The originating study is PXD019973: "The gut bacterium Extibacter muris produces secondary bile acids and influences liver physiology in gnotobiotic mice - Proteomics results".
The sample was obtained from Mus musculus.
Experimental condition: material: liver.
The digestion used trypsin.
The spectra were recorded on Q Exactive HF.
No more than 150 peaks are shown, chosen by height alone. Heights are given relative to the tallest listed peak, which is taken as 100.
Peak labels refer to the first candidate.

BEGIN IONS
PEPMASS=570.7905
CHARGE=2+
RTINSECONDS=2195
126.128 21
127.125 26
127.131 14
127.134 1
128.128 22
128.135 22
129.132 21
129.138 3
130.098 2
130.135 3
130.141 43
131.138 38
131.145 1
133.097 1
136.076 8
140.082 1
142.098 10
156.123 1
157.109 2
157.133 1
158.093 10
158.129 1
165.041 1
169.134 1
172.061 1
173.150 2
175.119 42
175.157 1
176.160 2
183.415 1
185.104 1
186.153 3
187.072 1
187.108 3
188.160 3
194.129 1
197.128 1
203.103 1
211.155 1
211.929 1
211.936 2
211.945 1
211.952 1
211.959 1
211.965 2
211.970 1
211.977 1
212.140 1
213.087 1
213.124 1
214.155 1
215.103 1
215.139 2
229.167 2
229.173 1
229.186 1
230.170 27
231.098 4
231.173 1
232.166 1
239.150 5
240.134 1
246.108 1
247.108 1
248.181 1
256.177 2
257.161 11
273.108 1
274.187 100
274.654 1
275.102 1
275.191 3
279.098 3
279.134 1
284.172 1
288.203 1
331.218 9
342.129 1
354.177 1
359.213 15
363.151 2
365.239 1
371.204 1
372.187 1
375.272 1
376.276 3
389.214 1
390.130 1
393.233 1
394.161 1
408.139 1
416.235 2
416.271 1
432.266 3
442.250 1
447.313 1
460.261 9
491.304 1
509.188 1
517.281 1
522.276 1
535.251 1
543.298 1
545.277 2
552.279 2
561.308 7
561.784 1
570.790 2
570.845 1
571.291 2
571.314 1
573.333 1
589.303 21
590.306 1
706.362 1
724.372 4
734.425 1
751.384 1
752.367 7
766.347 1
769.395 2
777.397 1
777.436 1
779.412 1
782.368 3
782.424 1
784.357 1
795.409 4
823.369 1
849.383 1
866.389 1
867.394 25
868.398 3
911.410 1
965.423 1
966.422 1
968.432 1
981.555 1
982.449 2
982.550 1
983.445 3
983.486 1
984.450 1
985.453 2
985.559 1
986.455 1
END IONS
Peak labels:
126.128,reporter ion
127.125,reporter ion
127.131,reporter ion
127.134,reporter ion
128.128,reporter ion
128.135,reporter ion
129.132,reporter ion
129.138,reporter ion
130.135,reporter ion
130.141,reporter ion
131.138,reporter ion
131.145,reporter ion
136.076,Imm-Y
157.109,y1-H2O
158.093,y1-NH3
175.119,y1
187.108,internal-DV-CO
203.103,internal-TE-CO
213.087,internal-TE-H2O
215.103,internal-DV
230.170,whole tag
231.098,internal-TE
231.173,whole tag 13C
256.177,y2-H2O
257.161,y2-NH3
274.187,y2
275.191,y2 13C
279.098,internal-YD
331.218,a1
359.213,b1
371.204,y3-H2O
372.187,y3-NH3
389.214,y3
390.130,internal-EYD-H2O
394.161,internal-TEY
408.139,internal-EYD
432.266,a2
442.250,b2-H2O
460.261,b2
509.188,internal-TEYD
535.251,y4-NH3
552.279,y4
561.308,a3
561.784,p-H2O^2
570.790,p^2
571.291,p^2 13C
589.303,b3
590.306,b3 13C
724.372,a4
752.367,b4
782.368,y6
849.383,b5-H2O
867.394,b5
868.398,b5 13C
Likeliest peptide: [TMT6plex]-ETEYDVR
Confidence: 99%
Formula: C46[13C]4H78N11[15N]O18
Calculated mass: 1139.5662 Da
Precursor error: +0.3 ppm
Share of listed intensity explained: 86%
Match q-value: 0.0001
Protein match: Arginase-1 (Arg1, Q61176)
Location: 42-48
Order taken from the database: none